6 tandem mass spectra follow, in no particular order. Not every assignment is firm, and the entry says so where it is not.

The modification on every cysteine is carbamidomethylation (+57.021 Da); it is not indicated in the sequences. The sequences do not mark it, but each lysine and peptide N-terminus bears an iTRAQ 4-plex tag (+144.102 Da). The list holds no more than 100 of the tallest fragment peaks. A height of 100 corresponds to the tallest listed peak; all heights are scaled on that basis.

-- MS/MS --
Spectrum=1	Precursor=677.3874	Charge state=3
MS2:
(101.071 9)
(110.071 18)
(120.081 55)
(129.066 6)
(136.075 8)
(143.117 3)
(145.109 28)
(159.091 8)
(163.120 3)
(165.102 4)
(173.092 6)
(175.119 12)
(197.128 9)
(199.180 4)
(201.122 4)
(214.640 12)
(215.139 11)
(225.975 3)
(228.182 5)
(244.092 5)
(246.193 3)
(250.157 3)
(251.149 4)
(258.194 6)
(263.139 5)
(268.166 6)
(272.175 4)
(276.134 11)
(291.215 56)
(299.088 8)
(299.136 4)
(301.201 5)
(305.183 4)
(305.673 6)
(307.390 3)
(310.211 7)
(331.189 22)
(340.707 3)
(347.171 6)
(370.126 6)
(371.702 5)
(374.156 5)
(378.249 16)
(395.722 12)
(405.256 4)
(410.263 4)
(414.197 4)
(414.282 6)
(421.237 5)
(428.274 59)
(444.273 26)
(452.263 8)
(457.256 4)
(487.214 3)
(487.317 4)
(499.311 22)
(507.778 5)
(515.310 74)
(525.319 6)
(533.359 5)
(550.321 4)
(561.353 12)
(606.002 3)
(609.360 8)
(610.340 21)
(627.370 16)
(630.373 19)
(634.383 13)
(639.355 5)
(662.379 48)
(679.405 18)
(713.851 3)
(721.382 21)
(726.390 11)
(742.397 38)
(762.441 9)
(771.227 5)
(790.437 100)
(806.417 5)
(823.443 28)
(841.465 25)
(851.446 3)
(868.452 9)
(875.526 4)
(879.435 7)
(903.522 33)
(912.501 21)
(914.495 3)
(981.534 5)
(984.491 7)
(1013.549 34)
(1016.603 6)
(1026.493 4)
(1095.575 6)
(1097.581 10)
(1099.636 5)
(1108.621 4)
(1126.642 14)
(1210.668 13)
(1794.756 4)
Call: WIAFQILTAVDQAHK with an M+1 precursor (very high)
Chemical formula: C90[13C]6H149N23[15N]2O23 | Theoretical neutral mass: 2028.1400 Da | Share of listed intensity explained: 68% | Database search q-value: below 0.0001 | Observed mass: 2029.140 Da (M+1 peak) | Residues whose order the peaks leave open: none
Peak annotations: 291.22 y(1)+, 428.27 y(2)+, 214.64 y(2)++, 499.31 y(3)+, 250.16 y(3)++, 627.37 y(4)+, 742.40 y(5)+, 371.70 y(5)++, 841.47 y(6)+, 421.24 y(6)++, 912.50 y(7)+, 1013.55 y(8)+, 1126.64 y(9)+, 331.19 b(1)+, 444.27 b(2)+, 515.31 b(3)+, 662.38 b(4)+, 790.44 b(5)+, 903.52 b(6)+, 1016.60 b(7)+, 410.26 y(2)-H2O+, 609.36 y(4)-H2O+, 610.34 y(4)-NH3+, 305.67 y(4)-NH3++, 1108.62 y(9)-H2O+, 1099.64 b(8)-H2O+, 487.32 a(3)+, 634.38 a(4)+, 762.44 a(5)+, 875.53 a(6)+, 173.09 int. TA, 197.13 int. LT-H2O, 215.14 int. LT, 244.09 int. DQ, 276.13 int. FQ, 347.17 int. AFQ, 414.20 int. AVDQ, 101.07 imm(Q), 110.07 imm(H), 120.08 imm(F), 159.09 imm(W), 145.11 tag ion

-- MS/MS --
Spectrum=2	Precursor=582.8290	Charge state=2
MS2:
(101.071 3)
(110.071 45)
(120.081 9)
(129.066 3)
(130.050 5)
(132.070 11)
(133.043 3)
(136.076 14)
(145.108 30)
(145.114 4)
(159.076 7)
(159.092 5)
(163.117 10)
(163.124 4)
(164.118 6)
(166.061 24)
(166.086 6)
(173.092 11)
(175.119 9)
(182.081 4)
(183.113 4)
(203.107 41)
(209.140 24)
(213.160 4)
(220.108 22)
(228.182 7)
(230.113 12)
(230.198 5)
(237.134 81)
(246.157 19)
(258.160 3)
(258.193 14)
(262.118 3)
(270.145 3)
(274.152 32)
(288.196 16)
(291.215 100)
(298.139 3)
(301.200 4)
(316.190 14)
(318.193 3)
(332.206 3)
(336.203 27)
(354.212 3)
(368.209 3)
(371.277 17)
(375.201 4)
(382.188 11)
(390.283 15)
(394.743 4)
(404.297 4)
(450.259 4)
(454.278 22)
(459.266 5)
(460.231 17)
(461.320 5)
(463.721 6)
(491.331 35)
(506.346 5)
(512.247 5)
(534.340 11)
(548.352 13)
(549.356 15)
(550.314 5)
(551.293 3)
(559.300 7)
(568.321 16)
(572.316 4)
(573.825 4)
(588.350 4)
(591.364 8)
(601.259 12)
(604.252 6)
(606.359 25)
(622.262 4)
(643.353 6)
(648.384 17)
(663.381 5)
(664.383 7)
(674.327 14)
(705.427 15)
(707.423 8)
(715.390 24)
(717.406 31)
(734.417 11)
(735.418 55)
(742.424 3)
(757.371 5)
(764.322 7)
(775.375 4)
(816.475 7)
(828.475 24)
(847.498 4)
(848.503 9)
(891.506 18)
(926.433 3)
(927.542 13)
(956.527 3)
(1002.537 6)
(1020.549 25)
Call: EWVDTVK (very high)
Chemical formula: C48[13C]6H85N11[15N]2O15 | Theoretical neutral mass: 1163.6430 Da | Mass error: +0.4 ppm | Share of listed intensity explained: 27% | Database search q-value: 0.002 | Observed mass: 1163.643 Da | Residues whose order the peaks leave open: none
Peak annotations: 291.22 y(1)+, 390.28 y(2)+, 491.33 y(3)+, 606.36 y(4)+, 705.43 y(5)+, 891.51 y(6)+, 274.15 b(1)+, 460.23 b(2)+, 559.30 b(3)+, 674.33 b(4)+, 775.38 b(5)+, 588.35 y(4)-H2O+, 757.37 b(5)-H2O+, 246.16 a(1)+, 573.83 p-H2O++, 159.09 imm(W), 145.11 tag ion

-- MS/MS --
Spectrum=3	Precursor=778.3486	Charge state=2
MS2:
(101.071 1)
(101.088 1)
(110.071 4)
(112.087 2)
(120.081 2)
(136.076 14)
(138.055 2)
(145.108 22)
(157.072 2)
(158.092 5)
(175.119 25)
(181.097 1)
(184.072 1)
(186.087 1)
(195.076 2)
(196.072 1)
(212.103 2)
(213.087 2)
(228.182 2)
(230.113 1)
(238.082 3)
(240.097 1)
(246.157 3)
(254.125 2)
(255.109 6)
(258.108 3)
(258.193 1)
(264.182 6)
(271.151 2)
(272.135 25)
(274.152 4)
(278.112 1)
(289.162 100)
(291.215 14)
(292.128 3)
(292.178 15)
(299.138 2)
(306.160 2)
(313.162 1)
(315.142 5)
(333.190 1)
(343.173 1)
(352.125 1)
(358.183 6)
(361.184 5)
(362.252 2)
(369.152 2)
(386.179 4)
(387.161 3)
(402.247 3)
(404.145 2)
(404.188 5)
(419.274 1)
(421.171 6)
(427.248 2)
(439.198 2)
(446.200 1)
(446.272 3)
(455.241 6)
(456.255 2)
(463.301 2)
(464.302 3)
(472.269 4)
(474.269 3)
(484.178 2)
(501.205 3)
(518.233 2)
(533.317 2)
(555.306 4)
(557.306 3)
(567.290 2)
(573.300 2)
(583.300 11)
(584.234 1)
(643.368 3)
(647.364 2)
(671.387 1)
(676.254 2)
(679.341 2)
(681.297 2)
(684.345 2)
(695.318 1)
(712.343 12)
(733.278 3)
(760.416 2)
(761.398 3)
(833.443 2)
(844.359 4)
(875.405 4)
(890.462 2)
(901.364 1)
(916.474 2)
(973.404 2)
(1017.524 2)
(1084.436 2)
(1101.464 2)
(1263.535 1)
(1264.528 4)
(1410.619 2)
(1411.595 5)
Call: FYQEYYNN[Deamidated]NR (very high)
Chemical formula: C68[13C]3H94N17[15N]O22 | Theoretical neutral mass: 1554.6861 Da | Mass error: -2.2 ppm | Share of listed intensity explained: 67% | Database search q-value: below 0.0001 | Observed mass: 1554.683 Da | Residues whose order the peaks leave open: none
Peak annotations: 175.12 y(1)+, 289.16 y(2)+, 404.19 y(3)+, 518.23 y(4)+, 681.30 y(5)+, 844.36 y(6)+, 973.40 y(7)+, 1101.46 y(8)+, 1264.53 y(9)+, 292.18 b(1)+, 455.24 b(2)+, 583.30 b(3)+, 712.34 b(4)+, 875.41 b(5)+, 158.09 y(1)-NH3+, 271.15 y(2)-H2O+, 272.14 y(2)-NH3+, 386.18 y(3)-H2O+, 387.16 y(3)-NH3+, 501.21 y(4)-NH3+, 1084.44 y(8)-NH3+, 695.32 b(4)-NH3+, 264.18 a(1)+, 427.25 a(2)+, 555.31 a(3)+, 684.35 a(4)+, 230.11 int. QE-CO, 240.10 int. QE-H2O, 258.11 int. QE, 278.11 int. YN, 292.13 int. YQ, 421.17 int. YQE, 584.23 int. YQEY, 101.07 imm(Q), 112.09 imm(R-NH3), 120.08 imm(F), 136.08 imm(Y), 145.11 tag ion

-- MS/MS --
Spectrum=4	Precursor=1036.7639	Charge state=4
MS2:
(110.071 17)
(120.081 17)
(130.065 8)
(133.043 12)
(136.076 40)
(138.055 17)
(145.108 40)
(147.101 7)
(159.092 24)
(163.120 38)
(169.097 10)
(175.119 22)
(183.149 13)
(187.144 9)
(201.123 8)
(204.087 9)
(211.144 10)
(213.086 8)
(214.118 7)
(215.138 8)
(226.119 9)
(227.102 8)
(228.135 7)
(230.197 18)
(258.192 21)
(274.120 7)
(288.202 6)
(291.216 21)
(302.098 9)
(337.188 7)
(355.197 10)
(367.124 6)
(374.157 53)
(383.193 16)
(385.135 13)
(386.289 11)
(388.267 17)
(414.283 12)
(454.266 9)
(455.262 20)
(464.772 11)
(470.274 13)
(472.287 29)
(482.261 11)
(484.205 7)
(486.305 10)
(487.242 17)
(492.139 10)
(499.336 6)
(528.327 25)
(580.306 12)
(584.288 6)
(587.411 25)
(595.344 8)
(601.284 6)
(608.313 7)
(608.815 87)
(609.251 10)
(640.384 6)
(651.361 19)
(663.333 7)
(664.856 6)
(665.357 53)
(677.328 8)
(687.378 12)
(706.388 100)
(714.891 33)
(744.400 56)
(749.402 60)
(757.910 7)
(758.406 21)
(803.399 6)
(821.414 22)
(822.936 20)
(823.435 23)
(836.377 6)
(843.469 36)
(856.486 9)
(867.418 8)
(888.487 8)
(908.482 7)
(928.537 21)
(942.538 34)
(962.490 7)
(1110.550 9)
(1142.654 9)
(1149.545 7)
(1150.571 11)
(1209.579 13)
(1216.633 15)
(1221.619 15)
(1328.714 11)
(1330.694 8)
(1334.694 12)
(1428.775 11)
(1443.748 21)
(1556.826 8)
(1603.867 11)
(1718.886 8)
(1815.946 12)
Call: LGKPEDCAGIVSFLCSEDASYIN[Deamidated]GETVVVGGGTPSRL (high)
Chemical formula: C173[13C]6H287N45[15N]2O61S2 | Theoretical neutral mass: 4143.0384 Da | Mass error: -2.9 ppm | Share of listed intensity explained: 51% | Observed mass: 4143.026 Da | Residues whose order the peaks leave open: G2-K3, P4-D6, C7-A8, F13-L14, C15-Y21, G24-E25, T26-V27, G31-T33, P34-S35, R36-L37
Peak annotations: 288.20 y(2)+, 472.29 y(4)+, 687.38 y(7)+, 744.40 y(8)+, 843.47 y(9)+, 942.54 y(10)+, 1142.65 y(12)+, 1328.71 y(14)+, 664.86 y(14)++, 1443.75 y(15)+, 1556.83 y(16)+, 258.19 b(1)+, 587.41 b(3)+, 928.54 b(6)+, 464.77 b(6)++, 580.31 b(8)++, 1216.63 b(9)+, 608.82 b(9)++, 665.36 b(10)++, 1428.78 b(11)+, 714.89 b(11)++, 758.41 b(12)++, 888.49 b(14)++, 455.26 y(4)-NH3+, 228.14 y(4)-NH3++, 749.40 b(12)-H2O++, 822.94 b(13)-H2O++, 823.44 b(13)-NH3++, 230.20 a(1)+, 201.12 int. TV, 214.12 int. VGG, 227.10 int. PE, 274.12 int. LC, 302.10 int. N[Deamidated]GE, 492.14 int. CSED, 120.08 imm(F), 133.04 imm(C(cam)), 136.08 imm(Y), 145.11 tag ion

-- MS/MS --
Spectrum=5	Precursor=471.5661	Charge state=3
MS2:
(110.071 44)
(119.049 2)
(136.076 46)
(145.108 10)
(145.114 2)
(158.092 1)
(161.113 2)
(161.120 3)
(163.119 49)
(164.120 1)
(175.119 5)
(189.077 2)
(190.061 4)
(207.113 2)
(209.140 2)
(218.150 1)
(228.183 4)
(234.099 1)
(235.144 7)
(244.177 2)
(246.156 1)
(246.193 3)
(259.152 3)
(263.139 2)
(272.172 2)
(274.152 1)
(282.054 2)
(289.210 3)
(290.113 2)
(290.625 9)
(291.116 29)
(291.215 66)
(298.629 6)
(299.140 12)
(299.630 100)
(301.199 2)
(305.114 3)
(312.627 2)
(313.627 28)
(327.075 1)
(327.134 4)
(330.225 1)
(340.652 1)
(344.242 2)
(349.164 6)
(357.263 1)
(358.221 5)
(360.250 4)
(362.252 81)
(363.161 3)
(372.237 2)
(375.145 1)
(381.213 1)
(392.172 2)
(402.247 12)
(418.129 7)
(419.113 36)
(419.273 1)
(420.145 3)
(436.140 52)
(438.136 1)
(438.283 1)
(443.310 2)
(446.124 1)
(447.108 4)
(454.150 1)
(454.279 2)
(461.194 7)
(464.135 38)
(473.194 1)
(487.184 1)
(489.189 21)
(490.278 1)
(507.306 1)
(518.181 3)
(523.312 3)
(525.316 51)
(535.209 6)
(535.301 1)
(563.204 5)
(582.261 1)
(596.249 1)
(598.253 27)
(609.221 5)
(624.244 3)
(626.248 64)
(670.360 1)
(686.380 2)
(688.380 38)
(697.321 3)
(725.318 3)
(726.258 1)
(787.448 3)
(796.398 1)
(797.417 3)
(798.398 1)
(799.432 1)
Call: CSN[Ammonia-loss]HVYYAK (moderate)
Observed mass: 1411.676 Da
Peak annotations: 291.22 y(1)+, 362.25 y(2)+, 525.32 y(3)+, 688.38 y(4)+, 787.45 y(5)+, 392.17 b(2)+, 489.19 b(3)+, 626.25 b(4)+, 313.63 b(4)++, 725.32 b(5)+, 363.16 b(5)++, 344.24 y(2)-H2O+, 507.31 y(3)-H2O+, 609.22 b(4)-NH3+, 305.11 b(4)-NH3++, 461.19 a(3)+, 598.25 a(4)+, 697.32 a(5)+, 235.14 int. VY-CO, 263.14 int. VY, 299.14 int. YY-CO, 327.13 int. YY, 110.07 imm(H), 136.08 imm(Y), 145.11 tag ion

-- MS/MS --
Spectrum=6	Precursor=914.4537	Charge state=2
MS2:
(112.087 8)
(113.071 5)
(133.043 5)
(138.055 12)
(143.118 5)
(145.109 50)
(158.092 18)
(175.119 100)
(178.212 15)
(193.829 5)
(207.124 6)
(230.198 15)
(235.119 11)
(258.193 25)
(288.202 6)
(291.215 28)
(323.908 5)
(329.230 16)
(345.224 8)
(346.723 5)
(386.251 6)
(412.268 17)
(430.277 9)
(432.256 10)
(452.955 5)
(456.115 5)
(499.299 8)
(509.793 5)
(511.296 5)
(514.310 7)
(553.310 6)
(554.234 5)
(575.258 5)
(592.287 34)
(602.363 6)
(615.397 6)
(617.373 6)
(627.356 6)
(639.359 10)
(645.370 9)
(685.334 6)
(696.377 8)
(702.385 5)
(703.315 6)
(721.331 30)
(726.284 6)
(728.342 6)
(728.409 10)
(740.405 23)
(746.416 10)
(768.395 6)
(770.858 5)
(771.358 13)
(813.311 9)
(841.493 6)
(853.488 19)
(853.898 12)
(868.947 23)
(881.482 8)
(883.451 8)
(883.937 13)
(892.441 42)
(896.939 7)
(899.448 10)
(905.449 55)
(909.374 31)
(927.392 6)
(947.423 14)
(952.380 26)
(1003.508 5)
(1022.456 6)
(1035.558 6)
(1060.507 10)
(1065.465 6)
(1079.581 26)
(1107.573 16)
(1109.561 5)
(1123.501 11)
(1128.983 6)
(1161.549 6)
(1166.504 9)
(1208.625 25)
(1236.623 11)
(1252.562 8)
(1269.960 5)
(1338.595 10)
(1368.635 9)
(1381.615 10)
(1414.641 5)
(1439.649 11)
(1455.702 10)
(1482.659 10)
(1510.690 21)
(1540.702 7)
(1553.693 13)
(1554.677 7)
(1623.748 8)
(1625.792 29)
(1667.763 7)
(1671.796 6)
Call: unknown
Observed mass: 1826.893 Da

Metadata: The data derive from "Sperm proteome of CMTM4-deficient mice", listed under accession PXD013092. This sample is of Mus musculus origin. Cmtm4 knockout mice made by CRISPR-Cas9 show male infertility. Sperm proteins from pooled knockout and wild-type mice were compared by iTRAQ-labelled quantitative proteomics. Sample conditions: material: sperm; itraq mix: Cmtm4 knockout and wild type. Peptides were produced with trypsin as the protease. Mass spectrometer: Q Exactive.